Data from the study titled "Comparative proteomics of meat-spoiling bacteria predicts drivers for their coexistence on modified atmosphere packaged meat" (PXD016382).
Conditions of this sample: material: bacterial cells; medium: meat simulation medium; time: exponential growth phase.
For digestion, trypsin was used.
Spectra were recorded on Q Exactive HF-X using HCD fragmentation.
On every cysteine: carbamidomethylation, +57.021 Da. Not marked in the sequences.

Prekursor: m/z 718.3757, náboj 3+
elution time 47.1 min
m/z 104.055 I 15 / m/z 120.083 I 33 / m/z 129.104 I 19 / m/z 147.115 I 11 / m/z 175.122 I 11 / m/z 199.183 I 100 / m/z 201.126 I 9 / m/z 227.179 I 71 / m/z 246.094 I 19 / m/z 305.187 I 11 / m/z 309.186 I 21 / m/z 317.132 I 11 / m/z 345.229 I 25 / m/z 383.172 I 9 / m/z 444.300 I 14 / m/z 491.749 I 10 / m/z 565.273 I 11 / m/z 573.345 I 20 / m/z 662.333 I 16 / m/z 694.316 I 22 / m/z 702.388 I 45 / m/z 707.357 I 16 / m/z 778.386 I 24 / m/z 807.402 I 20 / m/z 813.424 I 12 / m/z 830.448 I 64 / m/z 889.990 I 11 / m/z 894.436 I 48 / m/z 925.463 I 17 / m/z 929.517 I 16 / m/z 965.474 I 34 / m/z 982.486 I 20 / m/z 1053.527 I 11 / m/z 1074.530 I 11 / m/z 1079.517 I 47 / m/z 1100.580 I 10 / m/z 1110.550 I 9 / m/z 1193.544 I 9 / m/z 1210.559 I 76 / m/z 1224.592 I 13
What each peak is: 175.122 [y1 +R] | 345.229 [y3 +GL] | 444.300 [y4 +V] | 573.345 [y5 +E] | 702.388 [y6 +E] | 830.448 [y7 +Q] | 929.517 [y8 +V] | 1100.580 [y10 +GN] | 383.172 [b4] | 707.357 [b7 +PNI] | 925.463 [b9 +AF] | 982.486 [b10 +G] | 491.749 [b10^2] | 1053.527 [b11 +A] | 1110.550 [b12 +G] | 1224.592 [b13 +N] | 662.333 [b14^2 +V] | 813.424 [y7-NH3] | 120.083 [immonium F]
Peptide: ASSHPNIAFGAGNVQEEVGLR (prob. 99%)
Chemical formula: C92H145N29O31
Mass error: +18.2 ppm
Intensity explained: 38%
Backbone bonds with an ion: 13 of 20
Order not shown by the fragments: A1-H4, P5-I7, A8-F9, G19-L20
Likely also present: LIMNASIEMEGTK, 2+, precursor 718.87. Ions: 147.115 [y1] | 227.179 [b2] | 305.187 [y3] | 565.273 [y5] | 694.316 [y6] | 807.402 [y7] | 894.436 [y8] | 965.474 [y9] | 1079.517 [y10] | 1210.559 [y11]